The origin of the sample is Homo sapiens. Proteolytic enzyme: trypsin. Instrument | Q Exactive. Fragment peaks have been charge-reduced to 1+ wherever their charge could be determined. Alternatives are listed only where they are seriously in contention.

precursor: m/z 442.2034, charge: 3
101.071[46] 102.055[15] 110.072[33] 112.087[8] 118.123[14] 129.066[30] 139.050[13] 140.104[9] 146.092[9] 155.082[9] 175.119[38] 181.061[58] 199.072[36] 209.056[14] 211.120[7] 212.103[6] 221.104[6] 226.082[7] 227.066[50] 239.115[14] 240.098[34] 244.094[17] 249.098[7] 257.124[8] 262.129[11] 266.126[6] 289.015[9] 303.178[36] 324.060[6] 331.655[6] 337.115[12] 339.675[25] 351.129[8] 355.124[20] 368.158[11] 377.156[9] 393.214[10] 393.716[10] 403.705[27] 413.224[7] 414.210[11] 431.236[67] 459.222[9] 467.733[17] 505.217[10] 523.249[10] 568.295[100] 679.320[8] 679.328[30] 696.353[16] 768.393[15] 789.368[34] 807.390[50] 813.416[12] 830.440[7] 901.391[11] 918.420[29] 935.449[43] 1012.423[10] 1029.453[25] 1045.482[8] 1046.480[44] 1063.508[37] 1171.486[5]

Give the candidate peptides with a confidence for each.
1. EDQQQQHQQR [0.99]

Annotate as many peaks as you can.
175.12 → y1
303.18 → y2
431.24 → y3
568.30 → y4
696.35 → y5
413.22 → y3-H2O
414.21 → y3-NH3
679.33 → y5-NH3
807.39 → y6-NH3
935.45 → y7-NH3
1063.51 → y8-NH3
227.07 → b2-H2O
355.12 → b3-H2O
102.06 → a1
244.09 → internal DQ
257.12 → internal QQ
266.13 → internal QH
101.07 → imm Q
110.07 → imm H
112.09 → imm R-NH3

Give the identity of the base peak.
Ion y4 is the peak at m/z 568.295: the last 4 residues (HQQR), charge 1+.

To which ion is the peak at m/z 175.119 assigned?
That peak, m/z 175.119, is y1: the last residue (R), charge 1+.

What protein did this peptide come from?
Double-strand-break repair protein rad21 homolog (RAD21, O60216), residues 428 to 437.

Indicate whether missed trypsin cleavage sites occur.
Zero.